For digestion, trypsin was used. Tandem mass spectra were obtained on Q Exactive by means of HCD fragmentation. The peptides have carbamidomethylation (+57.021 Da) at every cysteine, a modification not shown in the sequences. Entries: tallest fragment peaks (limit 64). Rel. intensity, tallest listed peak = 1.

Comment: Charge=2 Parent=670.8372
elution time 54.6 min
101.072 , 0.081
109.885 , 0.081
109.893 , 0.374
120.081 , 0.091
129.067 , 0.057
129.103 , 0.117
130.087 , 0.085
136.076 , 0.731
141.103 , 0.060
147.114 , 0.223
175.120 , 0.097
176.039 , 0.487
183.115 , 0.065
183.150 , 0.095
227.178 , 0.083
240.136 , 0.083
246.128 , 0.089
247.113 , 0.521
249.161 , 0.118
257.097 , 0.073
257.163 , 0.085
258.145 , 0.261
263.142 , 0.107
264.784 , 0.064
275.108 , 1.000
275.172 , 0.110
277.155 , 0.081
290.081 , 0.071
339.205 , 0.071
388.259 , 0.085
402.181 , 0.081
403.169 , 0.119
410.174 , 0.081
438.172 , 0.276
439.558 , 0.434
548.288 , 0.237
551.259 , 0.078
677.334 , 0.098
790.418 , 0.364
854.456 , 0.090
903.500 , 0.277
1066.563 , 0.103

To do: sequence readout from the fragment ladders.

Precursor (2+) at m/z 670.8372: neutral mass 1339.660 Da.

The y ions, taken from the C-terminus, build up from water plus a proton (19.018):
y1 147.114: +128.096 = K
y2 275.172: +128.058 = Q
y3 388.259: +113.087 = L/I
y4 548.288: +160.029 = C(+57.02)
y5 677.334: +129.046 = E
y6 790.418: +113.084 = L/I
y7 903.500: +113.082 = L/I
y8 1066.563: +163.063 = Y
Subtracting the last y ion from MH+: 274.10 = a gap consistent with H + H

b ladder, read from the N-terminal end, beginning with a proton (1.007):
b1 176.039: +175.032 = M(+15.99) with the terminal +27.99
b2 275.108: +99.069 = V
b3 438.172: +163.064 = Y
b4 551.259: +113.087 = L/I

[Formyl]-M[Oxidation]VYLLECLQK, calculated mass 1339.652 Da, is the peptide that was matched. The steps do not tell L from I, so the letters chosen there are not shown by the ladders.

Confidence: 90%
Annotated peaks:
147.114 y1
275.172 y2
388.259 y3
548.288 y4
677.334 y5
790.418 y6
903.500 y7
1066.563 y8
176.039 b1
275.108 b2
438.172 b3
551.259 b4
129.103 y1-H2O
130.087 y1-NH3
257.163 y2-H2O
258.145 y2-NH3
257.097 b2-H2O
247.113 a2
410.174 a3
227.178 internal LL
249.161 internal YL-CO
263.142 internal VY
277.155 internal YL
290.081 internal EC
402.181 internal CLQ
403.169 internal LEC
101.072 immonium Q
136.076 immonium Y